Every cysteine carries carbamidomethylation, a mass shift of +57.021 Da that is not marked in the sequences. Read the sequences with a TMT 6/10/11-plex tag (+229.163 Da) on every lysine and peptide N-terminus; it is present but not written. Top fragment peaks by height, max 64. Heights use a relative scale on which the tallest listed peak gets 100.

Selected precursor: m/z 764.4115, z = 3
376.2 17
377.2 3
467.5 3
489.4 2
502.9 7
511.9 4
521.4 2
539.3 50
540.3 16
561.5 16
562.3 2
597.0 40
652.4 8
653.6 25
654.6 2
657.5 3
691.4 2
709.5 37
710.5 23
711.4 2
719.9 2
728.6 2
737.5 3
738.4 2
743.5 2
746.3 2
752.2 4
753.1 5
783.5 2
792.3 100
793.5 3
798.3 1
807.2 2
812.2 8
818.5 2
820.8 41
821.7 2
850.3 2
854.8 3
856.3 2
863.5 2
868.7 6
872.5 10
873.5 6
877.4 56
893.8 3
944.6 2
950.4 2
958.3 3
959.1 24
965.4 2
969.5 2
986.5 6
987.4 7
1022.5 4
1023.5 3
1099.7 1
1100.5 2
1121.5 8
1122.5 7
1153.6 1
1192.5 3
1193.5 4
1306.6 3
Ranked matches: {"LM[Oxidation]NDMTAVALNYGIYK": "60%", "LMNDM[Oxidation]TAVALNYGIYK": "40%"}
Protein match: Heat shock protein 105 kDa (HSPH1, Q92598) | Position in protein: 170-185
Peak identities under the best match:
y1+: 376.2
y1+ M+1: 377.2
y2-H2O+: 521.4
y2+: 539.3
y2+ M+1: 540.3
b8++: 561.5
b9++: 597.0
y3+: 652.4
b10++: 653.6
y4+: 709.5
b12++: 792.3
b13++: 820.8
y5+: 872.5
y5+ M+1: 873.5
b14++: 877.4
y6+: 986.5
b7+: 1022.5
b7+ M+1: 1023.5
b8+: 1121.5
b8+ M+1: 1122.5
b9+: 1192.5

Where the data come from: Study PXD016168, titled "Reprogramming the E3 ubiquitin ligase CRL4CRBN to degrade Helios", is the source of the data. The sample analysed here came from Homo sapiens. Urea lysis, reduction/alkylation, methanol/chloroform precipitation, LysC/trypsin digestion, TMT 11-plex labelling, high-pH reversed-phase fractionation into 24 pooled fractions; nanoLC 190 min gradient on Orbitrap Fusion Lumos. Recorded for this sample: run type: fraction series; strain: Jurkat; material: cells; health: T-cell acute lymphoblastic leukemia cell line; time: 4 hours; tmt channels: vehicle (DMSO) x3, ALV1 1 µM, ALV2 1 µM; fraction: 5. Digest: trypsin. Instrument: Orbitrap Fusion Lumos (fragmentation by CID). Fragment m/z values are accurate only to about 0.5.